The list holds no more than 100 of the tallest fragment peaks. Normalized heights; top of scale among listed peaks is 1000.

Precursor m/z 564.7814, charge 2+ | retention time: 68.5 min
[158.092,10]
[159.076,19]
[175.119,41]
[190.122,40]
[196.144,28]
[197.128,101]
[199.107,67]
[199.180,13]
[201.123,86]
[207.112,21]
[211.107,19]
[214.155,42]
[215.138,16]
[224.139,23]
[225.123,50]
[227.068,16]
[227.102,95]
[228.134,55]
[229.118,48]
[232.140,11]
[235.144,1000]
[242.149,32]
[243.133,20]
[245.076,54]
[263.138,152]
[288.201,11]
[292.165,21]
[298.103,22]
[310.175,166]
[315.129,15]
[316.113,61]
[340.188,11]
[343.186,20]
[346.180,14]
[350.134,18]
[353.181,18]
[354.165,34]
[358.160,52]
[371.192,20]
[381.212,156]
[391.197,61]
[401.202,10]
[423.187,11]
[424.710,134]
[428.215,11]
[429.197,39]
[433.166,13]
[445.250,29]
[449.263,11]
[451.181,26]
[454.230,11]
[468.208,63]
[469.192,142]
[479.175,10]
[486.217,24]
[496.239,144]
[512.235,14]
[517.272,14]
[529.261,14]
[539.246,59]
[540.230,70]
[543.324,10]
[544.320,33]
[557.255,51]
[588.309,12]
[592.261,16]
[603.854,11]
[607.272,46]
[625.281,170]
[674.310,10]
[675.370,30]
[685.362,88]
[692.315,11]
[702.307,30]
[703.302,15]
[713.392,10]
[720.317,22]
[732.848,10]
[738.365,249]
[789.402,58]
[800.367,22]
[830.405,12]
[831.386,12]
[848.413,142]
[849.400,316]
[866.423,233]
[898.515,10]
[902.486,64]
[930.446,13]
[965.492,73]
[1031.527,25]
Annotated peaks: 310.175 y2 +YK; 381.212 y3 +A; 496.239 y4 +D; 625.281 y5 +E; 738.365 y6 +L; 866.423 y7 +Q; 965.492 y8 +V; 263.138 b2 +YV; 391.197 b3 +Q; 292.165 y2-H2O; 607.272 y5-H2O; 848.413 y7-H2O; 849.400 y7-NH3; 424.710 y7-H2O++; 235.144 a2; 214.155 int QL-CO; 215.138 int LE-CO; 225.123 int LE-H2O; 227.068 int ED-H2O; 228.134 int VQ; 242.149 int QL; 243.133 int LE; 245.076 int ED; 298.103 int EDA-H2O; 316.113 int EDA; 350.134 int DAY; 353.181 int QLE-H2O; 358.160 int LED; 371.192 int QLE; 429.197 int LEDA; 479.175 int EDAY; 486.217 int QLED
Peptide matches:
1. YVQLEDAYK - almost certain
Theoretical neutral mass: 1127.5499 Da; Precursor error: -1.5 ppm; Intensity explained: 67%; Backbone bonds with an ion: 7 of 8; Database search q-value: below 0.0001; Order not fixed by the main ion series: Y8-K9
Likely also present: PEINMVVNGR, charge 2, m/z 564.80; its peaks: 175.119 y1; 227.102 b2; 232.140 y2; 340.188 b3; 346.180 y3; 445.250 y4; 454.230 b4; 544.320 y5; 789.402 y7; 902.486 y8; 1031.527 y9

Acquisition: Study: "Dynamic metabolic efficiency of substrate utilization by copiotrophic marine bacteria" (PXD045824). The study's record names Alteromonas macleodii and Ruegeria pomeroyi DSS-3. The sample: strain: DSS-3; material: cells; medium: acetate. Proteins were subjected to digestion with trypsin. MS instrument: Orbitrap Fusion.